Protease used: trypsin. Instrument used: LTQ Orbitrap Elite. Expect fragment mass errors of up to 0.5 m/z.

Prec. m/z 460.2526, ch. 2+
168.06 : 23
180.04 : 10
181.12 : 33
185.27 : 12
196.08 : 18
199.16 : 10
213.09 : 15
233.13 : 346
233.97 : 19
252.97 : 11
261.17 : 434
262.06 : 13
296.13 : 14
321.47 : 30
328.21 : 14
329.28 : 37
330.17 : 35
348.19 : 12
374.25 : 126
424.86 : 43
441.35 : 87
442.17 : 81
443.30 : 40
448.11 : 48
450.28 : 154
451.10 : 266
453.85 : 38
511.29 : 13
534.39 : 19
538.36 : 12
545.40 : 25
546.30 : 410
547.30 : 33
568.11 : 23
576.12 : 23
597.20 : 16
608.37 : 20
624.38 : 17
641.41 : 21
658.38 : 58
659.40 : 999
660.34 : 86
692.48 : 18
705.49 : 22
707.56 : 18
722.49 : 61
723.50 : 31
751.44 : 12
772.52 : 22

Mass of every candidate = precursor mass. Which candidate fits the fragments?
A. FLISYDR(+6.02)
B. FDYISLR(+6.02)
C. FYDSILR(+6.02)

The answer is A, FLISYDR(+6.02).

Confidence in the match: confident, 99%
Interpreted peaks:
y1 181.12
y4 546.30
y5 659.40
y6 772.52
b2 261.17
b3 374.25
b5 624.38
y3-18 441.35
y5-18 641.41
a2 233.13
precursor-18(2+) 451.10
y4 iso1 547.30
y5 iso1 660.34